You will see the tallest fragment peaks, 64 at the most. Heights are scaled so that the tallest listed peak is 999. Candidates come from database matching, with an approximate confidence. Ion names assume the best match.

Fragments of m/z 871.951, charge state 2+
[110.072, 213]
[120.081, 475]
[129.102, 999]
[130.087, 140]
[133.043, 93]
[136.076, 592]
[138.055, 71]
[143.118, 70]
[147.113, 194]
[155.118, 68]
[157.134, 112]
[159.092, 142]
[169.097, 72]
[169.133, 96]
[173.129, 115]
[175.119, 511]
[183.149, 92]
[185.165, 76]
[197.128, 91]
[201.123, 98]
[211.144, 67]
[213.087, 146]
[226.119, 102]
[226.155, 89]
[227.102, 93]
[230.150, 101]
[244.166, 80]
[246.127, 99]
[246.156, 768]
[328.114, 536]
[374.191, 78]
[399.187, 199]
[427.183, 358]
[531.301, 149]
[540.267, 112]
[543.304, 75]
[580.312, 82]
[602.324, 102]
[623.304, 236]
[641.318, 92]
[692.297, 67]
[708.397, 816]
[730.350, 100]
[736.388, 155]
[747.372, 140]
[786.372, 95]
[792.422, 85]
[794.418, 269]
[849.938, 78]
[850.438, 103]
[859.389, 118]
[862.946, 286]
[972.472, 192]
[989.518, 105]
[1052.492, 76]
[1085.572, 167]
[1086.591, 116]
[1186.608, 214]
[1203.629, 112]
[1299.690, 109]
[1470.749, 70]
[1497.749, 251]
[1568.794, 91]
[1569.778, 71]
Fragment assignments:
175.119: y(1)
213.087: b(2)
246.156: y(2)
328.114: b(3)
399.187: a(4)
427.183: b(4)
531.301: y(4)
540.267: b(5)
602.324: y(10)²⁺
623.304: b(6)-H2O
641.318: b(6)
708.397: y(12)²⁺
730.350: y(6)-NH3
736.388: b(7)-H2O
747.372: y(6)
794.418: y(14)²⁺
859.389: y(7)-NH3
862.946: parent-H2O²⁺
972.472: y(8)-NH3
1085.572: y(9)-NH3
1186.608: y(10)-NH3
1203.629: y(10)
1299.690: y(11)-NH3
1497.749: b(13)
1568.794: b(14)
Candidate: (+26.02)-EGDVLTLLESEREAR (0.90)
Modified residues: an acetaldehyde adduct on the N-terminus | Intensity explained: 53% | Bond coverage: 10 of 14 | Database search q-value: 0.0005 | Taxon: Homo sapiens | Residues the ladder does not order: L7-E9, S10-E11, R12-E13

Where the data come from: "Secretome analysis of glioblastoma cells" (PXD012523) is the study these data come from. The analysed material came from Homo sapiens. The sample: strain: LN308 glioblastoma cell line; material: conditioned medium (secretome); medium: serum-free DMEM; extract: ethanol-precipitated proteins, tryptic digest. The digest was prepared with trypsin. Mass spectrometer Q Exactive, fragmentation HCD.